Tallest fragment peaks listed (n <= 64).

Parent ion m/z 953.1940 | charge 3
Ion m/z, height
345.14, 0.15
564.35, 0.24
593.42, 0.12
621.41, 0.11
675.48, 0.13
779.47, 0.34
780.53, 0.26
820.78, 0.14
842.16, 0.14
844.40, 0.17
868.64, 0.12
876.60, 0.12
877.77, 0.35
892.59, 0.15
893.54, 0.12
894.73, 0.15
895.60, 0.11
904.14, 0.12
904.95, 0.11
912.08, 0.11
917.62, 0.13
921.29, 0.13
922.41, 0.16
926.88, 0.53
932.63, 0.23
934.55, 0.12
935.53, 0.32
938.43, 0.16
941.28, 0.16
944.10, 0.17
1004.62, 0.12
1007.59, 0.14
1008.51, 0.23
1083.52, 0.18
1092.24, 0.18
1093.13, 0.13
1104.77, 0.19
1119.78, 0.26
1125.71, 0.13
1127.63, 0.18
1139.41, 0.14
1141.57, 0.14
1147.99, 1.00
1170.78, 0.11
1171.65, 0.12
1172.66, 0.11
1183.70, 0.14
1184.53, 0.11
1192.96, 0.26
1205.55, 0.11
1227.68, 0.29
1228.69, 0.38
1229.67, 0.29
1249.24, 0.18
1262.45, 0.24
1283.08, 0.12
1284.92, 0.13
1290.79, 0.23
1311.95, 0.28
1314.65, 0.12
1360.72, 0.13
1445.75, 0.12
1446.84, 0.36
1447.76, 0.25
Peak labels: 675.48 is y7, 1104.77 is y11, 1290.79 is y13 +DA, 1147.99 is y22++, 1205.55 is y23++ +D, 564.35 is b5, 1283.08 is b11, 842.16 is b15++, 877.77 is b16++ +A, 1092.24 is b20++, 779.47 is y16-H2O++
Best hit: VHVIDPPK(cam)IILDGLDADNTVTVIAGSK
Probability: 20%
Runners-up: VHVIDPPKIILD(cam)GLDADNTVTVIAGSK [10%]
These differ only in where the modification sits.

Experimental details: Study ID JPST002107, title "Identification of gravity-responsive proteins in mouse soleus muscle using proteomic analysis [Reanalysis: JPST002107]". The sample was obtained from Mus musculus. The sample: strain: C57BL/6J; material: soleus muscle; treatment: hypergravity. enzyme=trypsin. MS/MS acquired on LTQ Orbitrap Elite. MS2 resolution: low (0.5 m/z tolerance).